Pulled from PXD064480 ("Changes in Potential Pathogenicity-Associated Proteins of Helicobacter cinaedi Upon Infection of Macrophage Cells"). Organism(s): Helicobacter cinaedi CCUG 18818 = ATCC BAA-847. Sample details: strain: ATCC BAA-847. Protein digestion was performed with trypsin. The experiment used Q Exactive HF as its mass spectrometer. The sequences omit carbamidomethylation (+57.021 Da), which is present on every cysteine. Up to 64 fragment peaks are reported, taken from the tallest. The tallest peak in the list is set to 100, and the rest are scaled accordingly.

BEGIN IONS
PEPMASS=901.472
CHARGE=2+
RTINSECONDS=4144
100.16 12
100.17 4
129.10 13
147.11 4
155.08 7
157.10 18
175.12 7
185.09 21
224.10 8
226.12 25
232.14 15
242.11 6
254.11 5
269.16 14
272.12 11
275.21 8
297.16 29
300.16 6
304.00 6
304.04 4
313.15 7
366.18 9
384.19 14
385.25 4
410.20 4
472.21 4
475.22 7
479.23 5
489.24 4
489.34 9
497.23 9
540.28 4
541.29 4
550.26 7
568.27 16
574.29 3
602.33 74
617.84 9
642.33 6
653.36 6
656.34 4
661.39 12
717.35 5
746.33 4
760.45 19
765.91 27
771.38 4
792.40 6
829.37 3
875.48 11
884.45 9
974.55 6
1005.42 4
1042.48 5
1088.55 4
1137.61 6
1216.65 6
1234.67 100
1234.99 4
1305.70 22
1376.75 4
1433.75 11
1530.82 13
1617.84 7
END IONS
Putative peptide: SPSPGAAPYVDVGDTIKK (confidence 99%)
Formula: C80H128N20O27 | Backbone bonds with an ion: 14 of 17 | Source protein: Biotin carboxyl carrier protein of acetyl-CoA carboxylase (accB, A0ABN0B7Y9) | Protein positions: 90-107 | Taxon: Helicobacter cinaedi
Fragment matches:
m/z 147.11: y1 +K
m/z 275.21: y2 +K
m/z 489.34: y4 +TI
m/z 661.39: y6 +GD
m/z 760.45: y7 +V
m/z 875.48: y8 +D
m/z 974.55: y9 +V
m/z 1137.61: y10 +Y
m/z 1234.67: y11 +P
m/z 617.84: y11^2
m/z 1305.70: y12 +A
m/z 653.36: y12^2
m/z 1376.75: y13 +A
m/z 1433.75: y14 +G
m/z 1530.82: y15 +P
m/z 765.91: y15^2
m/z 1617.84: y16 +S
m/z 185.09: b2 +SP
m/z 272.12: b3 +S
m/z 497.23: b6 +PGA
m/z 568.27: b7 +A
m/z 1042.48: b11
m/z 129.10: y1-18
m/z 1216.65: y11-18
m/z 254.11: b3-18
m/z 479.23: b6-18
m/z 550.26: b7-18
m/z 157.10: a2
m/z 540.28: a7
m/z 155.08: int. PG
m/z 224.10: int. SPG-18
m/z 226.12: int. PGA
m/z 242.11: int. SPG
m/z 297.16: int. PGAA
m/z 313.15: int. SPGA
m/z 410.20: int. PSPGA
m/z 475.22: int. PYVD